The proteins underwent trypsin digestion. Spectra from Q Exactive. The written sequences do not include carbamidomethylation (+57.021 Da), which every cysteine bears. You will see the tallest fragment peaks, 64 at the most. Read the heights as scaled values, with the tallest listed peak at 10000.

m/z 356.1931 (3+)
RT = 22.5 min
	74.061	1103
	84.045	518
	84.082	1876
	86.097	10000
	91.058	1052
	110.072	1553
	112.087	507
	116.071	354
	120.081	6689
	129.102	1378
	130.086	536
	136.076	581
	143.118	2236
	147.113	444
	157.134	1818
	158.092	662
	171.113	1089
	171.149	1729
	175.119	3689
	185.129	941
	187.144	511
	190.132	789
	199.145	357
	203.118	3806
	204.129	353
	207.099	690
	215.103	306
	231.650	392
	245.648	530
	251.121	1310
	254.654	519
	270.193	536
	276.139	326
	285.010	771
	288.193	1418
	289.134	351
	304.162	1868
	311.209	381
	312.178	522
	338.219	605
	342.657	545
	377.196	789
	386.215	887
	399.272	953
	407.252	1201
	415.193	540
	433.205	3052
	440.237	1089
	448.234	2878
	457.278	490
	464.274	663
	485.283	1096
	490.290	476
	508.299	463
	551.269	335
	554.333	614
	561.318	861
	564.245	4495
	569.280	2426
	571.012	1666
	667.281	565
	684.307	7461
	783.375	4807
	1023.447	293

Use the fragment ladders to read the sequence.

The precursor at m/z 356.1931, charge 3+, has a neutral mass of 1065.557 Da.

The y ions, taken from the C-terminus, build up from water plus a proton (19.018):
y1 175.119: +156.101 = R
y2 312.178: +137.059 = H
y3 440.237: +128.059 = Q
y4 569.280: +129.043 = E
y5 684.307: +115.027 = D
y6 783.375: +99.068 = V
From the end of the y ladder to the whole peptide (MH+): 283.19 = an unresolved gap

These steps get as far as [gap 283.19]VDEQHR, leaving the gaps open.

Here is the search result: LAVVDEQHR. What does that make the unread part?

LAV weighs 283.190, for the gap of 283.19.
Peptide mass: 1065.557 Da (calculated).

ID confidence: confident, 99%
Explained peaks: 84.045 is E-H2O immonium, 86.097 is L/I immonium, 110.072 is H immonium, 112.087 is R-NH3 immonium, 143.118 is int AV-CO, 157.134 is a2, 158.092 is y1-NH3, 171.113 is int AV, 171.149 is int VV-CO, 175.119 is y1, 185.129 is b2, 199.145 is int VV, 215.103 is int VD, 276.139 is y4-H2O^2, 312.178 is y2, 342.657 is y5^2, 440.237 is y3, 551.269 is y4-H2O, 569.280 is y4, 667.281 is y5-NH3, 684.307 is y5, 783.375 is y6